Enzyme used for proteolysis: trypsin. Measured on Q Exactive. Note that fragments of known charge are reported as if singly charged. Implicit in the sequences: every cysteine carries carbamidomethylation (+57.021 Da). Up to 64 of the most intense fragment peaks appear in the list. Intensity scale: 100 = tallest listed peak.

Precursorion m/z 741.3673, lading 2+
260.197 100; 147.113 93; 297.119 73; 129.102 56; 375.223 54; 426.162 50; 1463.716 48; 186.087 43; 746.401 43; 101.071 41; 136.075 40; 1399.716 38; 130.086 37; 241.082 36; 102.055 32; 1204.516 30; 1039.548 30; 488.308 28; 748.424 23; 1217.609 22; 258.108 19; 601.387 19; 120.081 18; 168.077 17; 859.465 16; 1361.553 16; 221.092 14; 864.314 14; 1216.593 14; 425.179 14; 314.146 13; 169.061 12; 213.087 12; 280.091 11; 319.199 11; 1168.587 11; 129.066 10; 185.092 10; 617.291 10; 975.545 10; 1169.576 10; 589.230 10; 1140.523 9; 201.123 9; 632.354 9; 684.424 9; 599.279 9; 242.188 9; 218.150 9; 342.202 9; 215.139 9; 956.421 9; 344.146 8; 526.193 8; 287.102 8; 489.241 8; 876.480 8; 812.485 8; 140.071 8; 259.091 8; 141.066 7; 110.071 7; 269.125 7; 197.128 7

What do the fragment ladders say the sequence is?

At charge 2+, a precursor m/z of 741.3673 gives a neutral mass of 1480.720 Da.

y ladder, starting at 19.018 for water plus a proton, read from the C-terminus:
y1 147.113: +128.095 = K
y2 260.197: +113.084 = L/I
y3 375.223: +115.026 = D
y4 488.308: +113.085 = L/I
y5 601.387: +113.079 = L/I
y6 748.424: +147.037 = M(+15.99)
y7 876.480: +128.056 = Q
y8 1039.548: +163.068 = Y
y9 1168.587: +129.039 = E
Beyond the last y ion, up to the whole peptide (MH+): 313.14 = an unassigned stretch

b ions, from the N-terminus, starting at a proton (1.007):
b2 186.087: +185.080 = a mass that would fit A + N, or G + Q
b3 314.146: +128.059 = Q

That gives [185.080]QEYQM(+15.99)LLDLK; these steps do not settle the rest. Leu and Ile weigh the same, so both are written L.

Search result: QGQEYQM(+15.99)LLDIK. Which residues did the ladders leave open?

185.080 = QG (calculated 185.080)
The peptide's calculated mass is 1480.723 Da.

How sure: 99%
Peak annotations: 101.071 (a1+), 102.055 (imm E), 129.102 (y1-H2O+), 130.086 (y1-NH3+), 136.075 (imm Y), 147.113 (y1+), 168.077 (b2-H2O+), 169.061 (b2-NH3+), 186.087 (b2+), 242.188 (y2-H2O+), 258.108 (internal QE), 260.197 (y2+), 297.119 (b3-NH3+), 314.146 (b3+), 342.202 (internal LLD), 375.223 (y3+), 425.179 (b4-H2O+), 426.162 (b4-NH3+), 488.308 (y4+), 489.241 (internal M(+15.99)LLD), 589.230 (b5-NH3+), 601.387 (y5+), 684.424 (y6-CH4SO+), 748.424 (y6+), 812.485 (y7-CH4SO+), 859.465 (y7-NH3+), 864.314 (b7-NH3+), 876.480 (y7+), 975.545 (y8-CH4SO+), 1039.548 (y8+), 1168.587 (y9+)